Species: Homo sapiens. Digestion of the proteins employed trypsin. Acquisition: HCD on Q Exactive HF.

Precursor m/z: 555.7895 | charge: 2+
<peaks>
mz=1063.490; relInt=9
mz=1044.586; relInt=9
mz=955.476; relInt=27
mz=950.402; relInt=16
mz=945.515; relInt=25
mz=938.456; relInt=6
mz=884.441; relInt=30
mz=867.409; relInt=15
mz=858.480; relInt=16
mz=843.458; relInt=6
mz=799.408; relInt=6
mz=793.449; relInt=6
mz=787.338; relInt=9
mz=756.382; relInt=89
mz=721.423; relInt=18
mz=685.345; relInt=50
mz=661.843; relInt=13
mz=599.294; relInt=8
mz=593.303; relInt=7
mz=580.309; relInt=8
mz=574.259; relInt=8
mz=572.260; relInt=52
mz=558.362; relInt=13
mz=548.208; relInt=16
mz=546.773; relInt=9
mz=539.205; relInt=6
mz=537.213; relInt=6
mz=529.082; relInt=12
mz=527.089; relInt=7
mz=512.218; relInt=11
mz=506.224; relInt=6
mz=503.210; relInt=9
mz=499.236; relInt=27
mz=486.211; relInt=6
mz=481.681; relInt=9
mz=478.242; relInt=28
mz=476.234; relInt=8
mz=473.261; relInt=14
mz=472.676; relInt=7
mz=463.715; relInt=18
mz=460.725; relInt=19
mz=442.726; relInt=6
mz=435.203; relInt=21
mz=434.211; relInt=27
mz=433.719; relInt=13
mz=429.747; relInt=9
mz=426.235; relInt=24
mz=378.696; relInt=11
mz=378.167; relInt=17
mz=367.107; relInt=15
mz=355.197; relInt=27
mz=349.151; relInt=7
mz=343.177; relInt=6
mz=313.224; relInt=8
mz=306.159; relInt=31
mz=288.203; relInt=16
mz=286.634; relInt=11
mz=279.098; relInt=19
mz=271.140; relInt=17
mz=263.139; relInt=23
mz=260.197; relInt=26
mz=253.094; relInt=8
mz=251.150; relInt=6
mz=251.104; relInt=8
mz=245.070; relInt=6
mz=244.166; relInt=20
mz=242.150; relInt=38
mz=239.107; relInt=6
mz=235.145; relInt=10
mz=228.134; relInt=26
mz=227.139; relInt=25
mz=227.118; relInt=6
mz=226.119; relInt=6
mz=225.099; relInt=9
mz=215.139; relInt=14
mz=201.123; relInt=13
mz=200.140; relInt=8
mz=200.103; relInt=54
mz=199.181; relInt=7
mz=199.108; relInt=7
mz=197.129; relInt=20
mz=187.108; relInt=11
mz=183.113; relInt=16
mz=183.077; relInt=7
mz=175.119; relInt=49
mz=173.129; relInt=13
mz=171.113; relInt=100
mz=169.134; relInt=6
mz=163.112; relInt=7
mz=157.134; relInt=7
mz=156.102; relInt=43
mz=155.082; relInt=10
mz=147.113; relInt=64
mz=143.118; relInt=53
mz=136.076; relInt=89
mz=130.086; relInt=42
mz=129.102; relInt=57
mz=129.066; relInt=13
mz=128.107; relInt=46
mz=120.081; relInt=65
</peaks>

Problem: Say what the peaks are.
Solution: a1 at 128.107; b1 at 156.102; y1 at 175.119; b2 at 227.139; internal AQA at 271.140; y4++ at 286.634; y2 at 306.159; y5++ at 343.177; b3 at 355.197; y6++ at 378.696; b4 at 426.235; y7-H2O++ at 433.719; y7-NH3++ at 434.211; y3 at 435.203; y7++ at 442.726; y8++ at 478.242; y4 at 572.260; y5 at 685.345; y6 at 756.382; y7-NH3 at 867.409; y7 at 884.441; y8-NH3 at 938.456; y8 at 955.476

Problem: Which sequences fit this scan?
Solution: (+42.01)-LAQALHEMR
Assignment confidence: probable

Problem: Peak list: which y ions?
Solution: y1, y2, y3, y4, y5, y6, y7 and y8.

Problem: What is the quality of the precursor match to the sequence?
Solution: Computed m/z 555.7899, giving -0.6 ppm error.

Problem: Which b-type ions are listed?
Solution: b1, b2, b3 and b4.

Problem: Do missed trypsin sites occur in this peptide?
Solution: There are none.